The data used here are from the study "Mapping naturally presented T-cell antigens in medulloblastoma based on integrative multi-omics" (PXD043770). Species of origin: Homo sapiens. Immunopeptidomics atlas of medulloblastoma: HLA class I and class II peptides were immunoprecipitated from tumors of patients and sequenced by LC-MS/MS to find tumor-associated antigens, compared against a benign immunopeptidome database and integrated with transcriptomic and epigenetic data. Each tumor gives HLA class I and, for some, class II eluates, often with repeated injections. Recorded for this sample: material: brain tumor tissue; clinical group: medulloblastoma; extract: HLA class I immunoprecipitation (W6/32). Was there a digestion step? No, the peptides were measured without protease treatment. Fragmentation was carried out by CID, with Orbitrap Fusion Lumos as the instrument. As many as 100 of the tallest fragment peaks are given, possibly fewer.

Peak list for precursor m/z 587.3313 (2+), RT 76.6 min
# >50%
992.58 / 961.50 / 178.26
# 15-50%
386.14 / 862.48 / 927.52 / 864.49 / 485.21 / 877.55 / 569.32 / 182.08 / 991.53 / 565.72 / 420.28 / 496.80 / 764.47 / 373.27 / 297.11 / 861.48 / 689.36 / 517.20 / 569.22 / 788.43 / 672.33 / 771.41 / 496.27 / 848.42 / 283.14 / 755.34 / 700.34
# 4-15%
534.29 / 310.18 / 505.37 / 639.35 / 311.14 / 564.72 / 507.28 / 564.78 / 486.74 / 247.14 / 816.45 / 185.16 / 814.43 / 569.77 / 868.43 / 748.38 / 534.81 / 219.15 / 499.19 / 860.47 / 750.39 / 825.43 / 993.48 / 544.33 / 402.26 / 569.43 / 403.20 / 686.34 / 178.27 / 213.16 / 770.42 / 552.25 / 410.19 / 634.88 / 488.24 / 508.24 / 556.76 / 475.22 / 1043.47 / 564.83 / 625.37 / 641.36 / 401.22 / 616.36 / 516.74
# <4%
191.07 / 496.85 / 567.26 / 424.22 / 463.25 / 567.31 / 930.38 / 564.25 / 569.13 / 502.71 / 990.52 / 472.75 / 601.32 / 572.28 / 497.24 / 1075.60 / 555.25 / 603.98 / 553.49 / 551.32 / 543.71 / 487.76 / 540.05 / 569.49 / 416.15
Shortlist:
1) VFLKYILDY (very high, 99%)
Molecular formula: C60H88N10O14; Mass error: -0.1 ppm; Matched intensity: 24%; Backbone bonds with an ion: 6 of 8; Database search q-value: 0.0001; Organism: Homo sapiens
Peak annotations: 182.08 (y1) | 297.11 (y2) | 410.19 (y3) | 686.34 (y5) | 814.43 (y6) | 927.52 (y7) | 247.14 (b2) | 764.47 (b6) | 877.55 (b7) | 992.58 (b8) | 496.80 (b8^2+) | 219.15 (a2)